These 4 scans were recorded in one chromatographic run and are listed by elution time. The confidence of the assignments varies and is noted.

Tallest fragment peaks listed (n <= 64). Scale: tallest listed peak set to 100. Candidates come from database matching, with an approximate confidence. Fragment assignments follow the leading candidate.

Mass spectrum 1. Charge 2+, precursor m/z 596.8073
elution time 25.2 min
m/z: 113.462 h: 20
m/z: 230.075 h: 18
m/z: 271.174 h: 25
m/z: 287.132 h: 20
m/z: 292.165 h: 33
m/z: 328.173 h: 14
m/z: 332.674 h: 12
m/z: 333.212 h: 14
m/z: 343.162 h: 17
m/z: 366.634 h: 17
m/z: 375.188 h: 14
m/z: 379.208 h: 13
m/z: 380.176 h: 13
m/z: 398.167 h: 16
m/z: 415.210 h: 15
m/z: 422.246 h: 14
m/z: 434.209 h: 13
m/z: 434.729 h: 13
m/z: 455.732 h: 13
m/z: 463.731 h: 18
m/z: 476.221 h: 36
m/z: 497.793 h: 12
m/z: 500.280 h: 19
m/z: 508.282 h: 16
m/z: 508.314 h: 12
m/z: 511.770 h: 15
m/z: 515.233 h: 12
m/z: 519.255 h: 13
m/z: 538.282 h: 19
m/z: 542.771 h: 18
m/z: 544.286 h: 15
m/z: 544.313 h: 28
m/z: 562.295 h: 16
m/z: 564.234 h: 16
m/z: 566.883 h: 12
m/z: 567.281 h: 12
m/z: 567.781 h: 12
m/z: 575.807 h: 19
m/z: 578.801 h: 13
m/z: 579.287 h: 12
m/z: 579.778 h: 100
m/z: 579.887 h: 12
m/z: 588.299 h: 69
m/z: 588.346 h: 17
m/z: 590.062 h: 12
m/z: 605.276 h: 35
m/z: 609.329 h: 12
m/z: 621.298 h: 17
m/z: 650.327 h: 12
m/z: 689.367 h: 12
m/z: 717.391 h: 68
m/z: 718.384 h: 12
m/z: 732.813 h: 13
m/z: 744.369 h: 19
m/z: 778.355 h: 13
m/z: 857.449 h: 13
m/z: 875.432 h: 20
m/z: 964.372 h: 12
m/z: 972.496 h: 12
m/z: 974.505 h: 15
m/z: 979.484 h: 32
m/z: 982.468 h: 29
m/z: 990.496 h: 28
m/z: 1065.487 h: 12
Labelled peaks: no ion series assigned
Candidate sequences: not identified

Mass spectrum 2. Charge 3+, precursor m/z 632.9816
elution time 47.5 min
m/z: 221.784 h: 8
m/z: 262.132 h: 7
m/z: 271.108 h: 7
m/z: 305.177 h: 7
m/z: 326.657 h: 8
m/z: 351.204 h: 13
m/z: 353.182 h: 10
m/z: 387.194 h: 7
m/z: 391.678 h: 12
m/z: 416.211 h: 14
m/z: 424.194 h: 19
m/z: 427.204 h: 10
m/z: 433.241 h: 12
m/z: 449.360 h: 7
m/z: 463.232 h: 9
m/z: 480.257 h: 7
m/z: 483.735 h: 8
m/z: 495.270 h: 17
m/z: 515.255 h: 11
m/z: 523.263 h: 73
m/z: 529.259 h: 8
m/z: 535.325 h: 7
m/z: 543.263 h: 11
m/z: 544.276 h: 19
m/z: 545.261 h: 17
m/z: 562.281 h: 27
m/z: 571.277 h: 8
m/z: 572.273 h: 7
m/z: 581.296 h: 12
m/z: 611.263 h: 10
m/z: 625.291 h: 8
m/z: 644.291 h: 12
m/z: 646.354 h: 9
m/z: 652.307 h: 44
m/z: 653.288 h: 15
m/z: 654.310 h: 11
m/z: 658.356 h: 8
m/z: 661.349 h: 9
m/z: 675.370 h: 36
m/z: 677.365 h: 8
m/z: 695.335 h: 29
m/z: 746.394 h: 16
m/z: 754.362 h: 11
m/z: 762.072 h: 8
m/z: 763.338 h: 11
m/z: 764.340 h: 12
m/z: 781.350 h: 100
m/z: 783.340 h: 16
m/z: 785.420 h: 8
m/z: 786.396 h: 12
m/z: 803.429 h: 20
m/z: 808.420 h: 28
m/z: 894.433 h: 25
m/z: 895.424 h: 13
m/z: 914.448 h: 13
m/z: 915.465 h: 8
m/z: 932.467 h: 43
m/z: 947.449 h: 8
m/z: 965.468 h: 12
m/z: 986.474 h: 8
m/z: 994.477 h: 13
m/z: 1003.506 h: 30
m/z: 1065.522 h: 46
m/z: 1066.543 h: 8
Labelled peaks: no ion series assigned
Candidate sequences: no peptide assigned

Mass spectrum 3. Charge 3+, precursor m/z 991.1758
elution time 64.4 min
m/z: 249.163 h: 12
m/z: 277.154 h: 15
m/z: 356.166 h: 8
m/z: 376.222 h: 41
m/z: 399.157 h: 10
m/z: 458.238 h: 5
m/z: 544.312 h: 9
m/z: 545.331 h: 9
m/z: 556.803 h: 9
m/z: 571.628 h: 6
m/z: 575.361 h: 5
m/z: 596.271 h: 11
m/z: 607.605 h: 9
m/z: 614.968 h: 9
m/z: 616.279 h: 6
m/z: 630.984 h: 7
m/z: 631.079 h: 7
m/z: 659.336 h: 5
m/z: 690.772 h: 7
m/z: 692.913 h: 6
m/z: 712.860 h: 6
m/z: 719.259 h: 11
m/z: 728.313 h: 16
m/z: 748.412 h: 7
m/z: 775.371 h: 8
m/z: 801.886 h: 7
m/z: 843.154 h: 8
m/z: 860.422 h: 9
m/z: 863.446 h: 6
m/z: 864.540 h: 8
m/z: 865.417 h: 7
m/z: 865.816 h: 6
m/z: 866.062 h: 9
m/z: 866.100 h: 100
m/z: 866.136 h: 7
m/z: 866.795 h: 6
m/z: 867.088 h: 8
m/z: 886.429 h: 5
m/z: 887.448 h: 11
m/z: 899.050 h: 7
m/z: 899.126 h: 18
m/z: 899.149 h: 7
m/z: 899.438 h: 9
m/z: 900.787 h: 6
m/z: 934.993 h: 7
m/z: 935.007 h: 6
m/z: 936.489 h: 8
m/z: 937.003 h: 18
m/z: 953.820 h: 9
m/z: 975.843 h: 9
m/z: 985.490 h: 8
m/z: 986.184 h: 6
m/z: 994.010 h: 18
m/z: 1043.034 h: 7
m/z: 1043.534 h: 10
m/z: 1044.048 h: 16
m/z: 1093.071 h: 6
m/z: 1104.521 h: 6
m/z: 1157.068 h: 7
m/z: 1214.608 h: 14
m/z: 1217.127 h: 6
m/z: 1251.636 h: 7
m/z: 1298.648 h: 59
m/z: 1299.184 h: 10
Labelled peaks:
a2 249.163
b2 277.154
b3 376.222
b5 544.312
y10^2 556.803
b6 659.336
y25^3 866.100
b8 887.448
y26^3 899.126
y18^2 934.993
precursor-17^3 985.490
y20^2 1043.034
y20^2 iso1 1043.534
y23^2 1214.608
y25^2 1298.648
Candidate sequences:
* IYVPADDLTDPAPATTFAHLDATTVLSR - probable, 90%

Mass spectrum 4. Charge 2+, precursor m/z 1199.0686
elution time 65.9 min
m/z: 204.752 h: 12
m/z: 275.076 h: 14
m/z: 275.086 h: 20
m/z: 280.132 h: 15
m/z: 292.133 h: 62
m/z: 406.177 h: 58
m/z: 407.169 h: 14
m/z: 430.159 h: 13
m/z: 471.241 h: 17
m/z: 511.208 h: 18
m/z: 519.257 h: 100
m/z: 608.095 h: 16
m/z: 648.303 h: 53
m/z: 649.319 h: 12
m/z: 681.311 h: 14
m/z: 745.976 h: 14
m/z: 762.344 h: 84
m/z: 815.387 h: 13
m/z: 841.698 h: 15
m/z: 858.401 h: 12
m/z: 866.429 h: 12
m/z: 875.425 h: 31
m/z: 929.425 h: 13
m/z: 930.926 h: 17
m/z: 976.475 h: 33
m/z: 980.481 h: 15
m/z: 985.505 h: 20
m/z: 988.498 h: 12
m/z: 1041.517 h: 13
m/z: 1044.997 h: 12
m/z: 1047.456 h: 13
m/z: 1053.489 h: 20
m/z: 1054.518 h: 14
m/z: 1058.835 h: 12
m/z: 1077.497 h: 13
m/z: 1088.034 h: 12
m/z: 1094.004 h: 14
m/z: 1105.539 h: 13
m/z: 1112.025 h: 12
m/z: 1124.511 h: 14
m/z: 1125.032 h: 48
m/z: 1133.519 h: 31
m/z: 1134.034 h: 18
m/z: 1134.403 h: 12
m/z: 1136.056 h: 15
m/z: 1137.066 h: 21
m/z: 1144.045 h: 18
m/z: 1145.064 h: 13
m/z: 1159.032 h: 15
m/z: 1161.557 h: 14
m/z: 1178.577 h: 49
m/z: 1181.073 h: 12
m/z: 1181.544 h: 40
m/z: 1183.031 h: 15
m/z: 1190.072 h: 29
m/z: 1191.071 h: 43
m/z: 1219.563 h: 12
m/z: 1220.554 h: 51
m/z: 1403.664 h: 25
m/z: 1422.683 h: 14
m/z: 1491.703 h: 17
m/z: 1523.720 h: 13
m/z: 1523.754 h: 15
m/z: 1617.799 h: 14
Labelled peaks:
y2 292.133
y3 406.177
b3 430.159
b4-18 511.208
y4 519.257
y5 648.303
b6-18 681.311
y6 762.344
y7-17 858.401
b15-18^2 866.429
y7 875.425
b16-18^2 930.926
y8 976.475
y18^2 1041.517
b18-17^2 1044.997
b19-18^2 1124.511
b19^2 1133.519
b10-17 1161.557
b10 1178.577
precursor-18^2 1190.072
y10 1219.563
b12-18 1403.664
b14-18 1617.799
Candidate sequences:
* EE(cam)NVGLHQTLDQTLNELNC(cam)I - unlikely, 30%
* E(cam)ENVGLHQTLDQTLNELNC(cam)I - unlikely, 25%
* (cam)-EENVGLHQTLDQTLNELNC(cam)I - unlikely, 5%
Same sequence; the site is what is uncertain.

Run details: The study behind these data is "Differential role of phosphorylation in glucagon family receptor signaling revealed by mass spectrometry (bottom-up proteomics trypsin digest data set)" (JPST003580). Sampled organism(s): Homo sapiens. Sample conditions: strain: FreeStyle 293-F; material: cells; treatment: vehicle (DMSO); time: 10 min. The digest was prepared with trypsin.